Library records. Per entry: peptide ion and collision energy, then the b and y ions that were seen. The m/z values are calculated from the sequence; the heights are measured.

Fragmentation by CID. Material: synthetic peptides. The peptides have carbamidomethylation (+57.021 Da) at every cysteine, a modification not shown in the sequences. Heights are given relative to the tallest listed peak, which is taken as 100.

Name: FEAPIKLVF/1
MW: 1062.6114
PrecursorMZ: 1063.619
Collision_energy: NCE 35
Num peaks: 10
348.155 1 b3
445.208 1 b4
506.334 9 y4
558.292 5 b5
686.387 8 b6
716.471 15 y6
787.508 20 y7
799.471 46 b7
898.540 100 b8
916.550 1 y8

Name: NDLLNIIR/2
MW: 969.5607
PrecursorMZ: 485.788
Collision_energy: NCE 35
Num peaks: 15
175.119 11 y1
230.077 30 b2
288.203 26 y2
343.161 80 b3
371.253 2 y6^2
401.287 13 y3
428.766 5 y7^2
456.245 38 b4
515.330 77 y4
570.288 6 b5
628.414 100 y5
683.372 12 b6
741.498 60 y6
796.456 10 b7
856.525 3 y7

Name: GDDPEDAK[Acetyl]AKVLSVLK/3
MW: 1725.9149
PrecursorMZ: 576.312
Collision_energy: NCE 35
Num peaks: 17
173.056 3 b2
288.083 12 b3
385.135 2 b4
393.776 2 y7^2
429.295 2 y8^2
446.297 2 y4
514.178 6 b5
535.243 2 b10^2
549.866 8 y10^2
559.381 7 y5
584.778 1 b11^2
607.379 8 y11^2
629.205 1 b6
658.450 7 y6
671.901 22 y12^2
720.427 100 y13^2
777.940 50 y14^2

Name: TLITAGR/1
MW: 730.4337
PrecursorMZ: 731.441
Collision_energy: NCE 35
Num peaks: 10
215.139 52 b2
232.140 12 y2
303.178 28 y3
328.223 36 b3
404.225 53 y4
429.271 47 b4
500.308 100 b5
517.309 34 y5
557.329 22 b6
630.393 20 y6

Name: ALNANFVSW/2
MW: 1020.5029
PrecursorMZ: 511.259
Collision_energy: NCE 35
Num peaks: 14
185.128 3 b2
205.097 61 y1
292.129 100 y2
299.171 7 b3
370.208 14 b4
391.198 45 y3
484.251 80 b5
538.266 85 y4
631.320 54 b6
652.309 15 y5
723.346 8 y6
730.388 72 b7
817.420 57 b8
837.389 4 y7

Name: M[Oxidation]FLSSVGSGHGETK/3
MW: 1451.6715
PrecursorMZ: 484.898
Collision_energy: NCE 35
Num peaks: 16
248.160 17 y2
295.111 22 b2
358.172 4 y7^2
386.683 20 y8^2
408.195 22 b3
434.225 7 y4
436.217 13 y9^2
523.249 100 y11^2
571.283 20 y5
579.791 87 y12^2
582.259 7 b5
603.266 26 b12^2
628.305 4 y6
653.325 13 y13^2
653.790 13 b13^2
772.358 11 y8

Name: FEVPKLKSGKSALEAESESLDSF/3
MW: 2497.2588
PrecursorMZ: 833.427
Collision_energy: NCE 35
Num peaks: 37
253.118 4 y2
277.118 17 b2
368.145 2 y3
376.187 7 b3
557.835 5 b10^2
568.261 2 y5
601.334 3 b5
636.869 4 b12^2
693.411 14 b13^2
697.304 3 y6
714.419 6 b6
756.857 1 y14^2
757.932 14 b14^2
784.336 9 y7
785.368 7 y15^2
793.451 13 b15^2
842.513 2 b7
857.972 34 b16^2
892.931 4 y17^2
901.488 11 b17^2
913.379 2 y8
929.545 1 b8
949.473 3 y18^2
966.010 42 b18^2
984.416 5 y9
986.567 6 b9
1009.526 35 b19^2
1013.521 3 y19^2
1062.047 73 y20^2
1066.068 81 b20^2
1111.581 20 y21^2
1113.458 3 y10
1114.662 9 b10
1123.581 100 b21^2
1167.097 34 b22^2
1176.102 5 y22^2
1226.542 4 y11

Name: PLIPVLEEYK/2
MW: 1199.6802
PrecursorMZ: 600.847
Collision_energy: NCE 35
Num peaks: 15
211.144 25 b2
310.176 4 y2
324.228 25 b3
421.281 1 b4
439.219 3 y3
495.779 8 y8^2
520.349 1 b5
568.261 2 y4
633.433 2 b6
681.345 2 y5
780.414 3 y6
877.467 100 y7
891.519 4 b8
990.551 16 y8
1103.635 2 y9

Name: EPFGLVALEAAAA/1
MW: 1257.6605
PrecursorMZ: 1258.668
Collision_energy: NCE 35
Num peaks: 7
643.345 2 b6
714.382 3 b7
827.466 9 b8
956.509 11 b9
1027.546 21 b10
1098.583 55 b11
1169.620 100 b12

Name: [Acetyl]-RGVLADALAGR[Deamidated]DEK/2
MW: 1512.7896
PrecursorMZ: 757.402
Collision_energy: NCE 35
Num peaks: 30
256.140 2 b2
276.155 39 y2
355.209 2 b3
391.182 96 y3
455.261 1 b9^2
468.293 8 b4
483.772 2 b10^2
523.759 2 y10^2
539.330 8 b5
562.315 7 b11^2
580.301 2 y11^2
605.289 10 y5
619.828 7 b12^2
654.357 100 b6
658.346 6 y13^2
676.326 13 y6
684.349 1 b13^2
725.394 39 b7
789.410 4 y7
838.478 26 b8
860.447 48 y8
909.515 30 b9
966.537 9 b10
975.474 5 y9
1046.511 6 y10
1123.622 10 b11
1159.595 2 y11
1238.649 59 b12
1315.685 1 y13
1367.691 18 b13